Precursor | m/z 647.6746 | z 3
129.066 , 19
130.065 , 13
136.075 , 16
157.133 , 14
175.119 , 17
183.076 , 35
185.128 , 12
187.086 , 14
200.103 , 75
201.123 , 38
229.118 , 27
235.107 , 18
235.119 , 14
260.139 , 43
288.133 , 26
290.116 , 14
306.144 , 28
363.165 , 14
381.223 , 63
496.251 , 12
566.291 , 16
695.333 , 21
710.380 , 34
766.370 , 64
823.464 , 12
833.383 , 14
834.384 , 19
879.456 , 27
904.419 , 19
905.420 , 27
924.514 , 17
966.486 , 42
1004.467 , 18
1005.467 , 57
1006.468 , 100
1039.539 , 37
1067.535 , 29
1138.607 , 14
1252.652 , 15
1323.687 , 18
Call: AQYAAIANVDTITIDPHK
ID confidence: very high
Next best: none
PTMs: none; Calculated monoisotopic mass: 1940.0003 Da; Mass error: +0.8 ppm; Cleavages seen: 11 of 17; Protein match: Uncharacterized protein LOC116287357 (LOC116287357, A0A6P8H0D8); Residues the ladder does not order: A1-Q2, A4-I6, T13-I14, P16-K18
Peak labels: y3+ 381.223; y4+ 496.251; y6+ 710.380; y7+ 823.464; y8+ 924.514; y9+ 1039.539; y10+ 1138.607; y11+ 1252.652; y12+ 1323.687; b2+ 200.103; b3+ 363.165; b2-NH3+ 183.076; internal-YAA 306.144; imm. Y 136.075

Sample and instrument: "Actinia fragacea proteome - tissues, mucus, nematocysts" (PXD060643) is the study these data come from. Biological source: Actinia fragacea. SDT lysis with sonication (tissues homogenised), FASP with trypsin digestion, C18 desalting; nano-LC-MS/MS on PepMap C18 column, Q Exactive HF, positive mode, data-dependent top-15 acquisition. Conditions of this sample: material: nematocysts; extract: SDT buffer protein extract, trypsin digest. Peptides were generated by digestion with trypsin. What were the spectra measured on? Q Exactive HF.